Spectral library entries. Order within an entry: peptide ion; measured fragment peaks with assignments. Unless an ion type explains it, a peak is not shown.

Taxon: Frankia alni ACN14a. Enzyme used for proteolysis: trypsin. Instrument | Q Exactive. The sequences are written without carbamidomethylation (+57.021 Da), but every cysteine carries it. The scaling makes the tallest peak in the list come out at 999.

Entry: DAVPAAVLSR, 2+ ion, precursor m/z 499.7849
(72.082,999) (imm(V))
(86.097,789) (imm(L/I))
(713.431,775) (y7)
(187.072,498) (b2)
(185.165,496) (int(VL-CO))
(357.219,376) (y7²⁺)
(599.351,336) (y6-NH3)
(70.066,325) (imm(P))
(175.119,319) (y1)
(545.342,219) (y5)
(213.160,177) (int(VL))
(159.077,168) (a2)
(616.380,168) (y6)
(169.097,143) (int(PA))
(141.102,132) (int(PA-CO))
(240.134,109) (int(PAA))
(143.118,91) (int(AV-CO))
(474.305,77) (y4)
(286.142,73) (b3)
(339.204,67) (int(AVPA))
(442.277,67) (y9²⁺)
(171.113,60) (int(AV))
(375.237,52) (y3)
(158.094,50) (y1-NH3)
(258.148,38) (a3)
(112.087,32) (imm(R-NH3))
(201.124,30) (int(LS))
(173.129,29) (int(LS-CO))
(197.129,28) (int(VP))
How sure: almost certain

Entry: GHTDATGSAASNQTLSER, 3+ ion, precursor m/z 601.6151
(605.327,999) (y5)
(934.461,896) (y8)
(175.119,697) (y1)
(504.280,641) (y4)
(391.196,604) (y3)
(709.292,582) (b8-H2O)
(847.430,536) (y7)
(798.339,493) (b9)
(733.385,469) (y6)
(195.088,460) (b2)
(917.436,379) (y8-NH3)
(780.329,363) (b9-H2O)
(727.301,350) (b8)
(355.149,347) (b8-H2O²⁺)
(390.666,286) (b9-H2O²⁺)
(1005.499,286) (y9)
(869.376,266) (b10)
(482.200,204) (b5)
(830.402,186) (y7-NH3)
(565.237,176) (b6-H2O)
(750.340,172) (b16²⁺)
(583.249,153) (b6)
(640.269,153) (b7)
(988.475,152) (y9-NH3)
(716.358,145) (y6-NH3)
(304.160,140) (y2)
(296.134,137) (b3)
(851.359,133) (b10-H2O)
(938.401,131) (b11-H2O)
(158.092,127) (y1-NH3)
(715.373,122) (y6-H2O)
(399.673,122) (b9²⁺)
(364.153,112) (b8²⁺)
(167.093,108) (a2)
(202.082,98) (int(SN))
(358.191,96) (y6-H2O²⁺)
(494.743,95) (y9-NH3²⁺)
(411.162,61) (b4)
(464.194,61) (b5-H2O)
(243.109,58) (int(NQ))
(916.452,57) (y8-H2O)
(159.077,50) (int(TG))
(330.142,45) (int(SNQ))
(374.165,44) (y3-NH3)
(426.185,44) (b10-H2O²⁺)
(230.113,42) (int(QT))
(217.082,41) (int(TD))
(770.339,40) (a9)
(987.483,38) (y9-H2O)
(320.639,35) (b7²⁺)
(956.406,35) (b11)
How sure: almost certain

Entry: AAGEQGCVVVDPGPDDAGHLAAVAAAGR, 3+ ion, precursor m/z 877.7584
(773.393,999) (y17²⁺)
(1545.772,153) (y17)
(830.907,127) (y18²⁺)
(686.397,119) (y8)
(696.357,111) (y15²⁺)
(724.867,92) (y16²⁺)
(993.561,90) (y11)
(799.481,86) (y9)
(445.251,77) (y5)
(187.072,72) (int(GE))
(929.977,72) (y20²⁺)
(880.445,63) (y19²⁺)
(1064.599,61) (y12)
(872.400,59) (b9)
(615.362,53) (y7)
(416.195,51) (int(GCVV))
(317.127,50) (int(GCV))
(764.387,48) (y17-H2O²⁺)
(315.130,46) (int(GEQ))
(482.185,43) (int(PGPDD))
(1448.701,41) (y16)
(200.102,41) (b3)
(329.144,41) (b4)
(1660.786,41) (y18)
(258.107,40) (int(EQ))
(367.160,37) (int(DPGP))
(374.214,35) (y4)
(1088.526,34) (y23²⁺+i)
(1180.620,34) (y13+i)
(544.319,34) (y6)
(674.255,32) (b7)
(936.529,32) (y10)
(1179.615,31) (y13)
(980.001,28) (y21²⁺+i)
(386.167,27) (int(AGEQ))
(822.387,27) (y18-NH3²⁺)
(1088.025,16) (y23²⁺)
(979.507,16) (y21²⁺)
(346.117,15) (int(QGC))
(457.202,15) (b5)
(303.175,15) (y3)
(1240.562,15) (b13)
(359.173,14) (int(CVV))
(755.308,14) (b8-H2O)
(821.895,13) (y18-H2O²⁺)
(199.143,13) (int(VV))
(240.098,13) (int(EQ-H2O))
(514.225,11) (b6)
(590.317,11) (y13²⁺)
(1086.482,11) (b11)
(445.187,11) (int(QGCV))
How sure: almost certain